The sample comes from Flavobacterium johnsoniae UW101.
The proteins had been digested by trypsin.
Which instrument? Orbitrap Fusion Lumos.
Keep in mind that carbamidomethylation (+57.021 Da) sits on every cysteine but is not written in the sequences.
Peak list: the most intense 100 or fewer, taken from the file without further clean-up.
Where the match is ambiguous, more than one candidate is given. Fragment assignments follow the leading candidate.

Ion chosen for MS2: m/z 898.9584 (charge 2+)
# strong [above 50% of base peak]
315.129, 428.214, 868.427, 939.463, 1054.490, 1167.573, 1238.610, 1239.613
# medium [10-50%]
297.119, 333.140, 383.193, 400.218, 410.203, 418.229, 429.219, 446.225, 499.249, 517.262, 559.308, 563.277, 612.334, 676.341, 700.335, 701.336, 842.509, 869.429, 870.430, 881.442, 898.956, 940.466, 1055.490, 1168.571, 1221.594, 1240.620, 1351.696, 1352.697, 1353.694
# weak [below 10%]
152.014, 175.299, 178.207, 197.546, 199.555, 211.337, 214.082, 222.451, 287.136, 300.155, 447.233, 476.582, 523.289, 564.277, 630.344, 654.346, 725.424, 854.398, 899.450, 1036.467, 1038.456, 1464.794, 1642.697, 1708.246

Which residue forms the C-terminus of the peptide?
Lysine [K].

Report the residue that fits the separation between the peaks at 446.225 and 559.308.
Gap 113.083: leucine or isoleucine (L/I), residue mass 113.084.

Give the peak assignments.
y13 at 1238.610; y9 at 868.427; y13 isotope at 1239.613; y11 at 1054.490; b5-18 at 428.214; b4-18 at 315.129; y10 at 939.463; y12 at 1167.573; y14 at 1351.696; y14 isotope at 1352.697; y6 at 563.277; y7 at 700.335; b5 at 446.225; y12 isotope at 1168.571; y10 isotope at 940.466; y9 isotope at 869.429; y13 2nd isotope at 1240.620; y11 isotope at 1055.490; a5 at 418.229; b4 at 333.140; y14 2nd isotope at 1353.694; y7 isotope at 701.336; precursor^2+ at 898.956; b7-18 at 612.334; b6 at 559.308; y13-17 at 1221.594; y9 2nd isotope at 870.430; b5-18 isotope at 429.219; b8-18 at 725.424; precursor^2+ isotope at 899.450; internal-ALD at 300.155; b7 at 630.344; y6 isotope at 564.277; b3-18 at 214.082

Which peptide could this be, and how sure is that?
* SGSTIIALDAPAHGQSSGK, 99%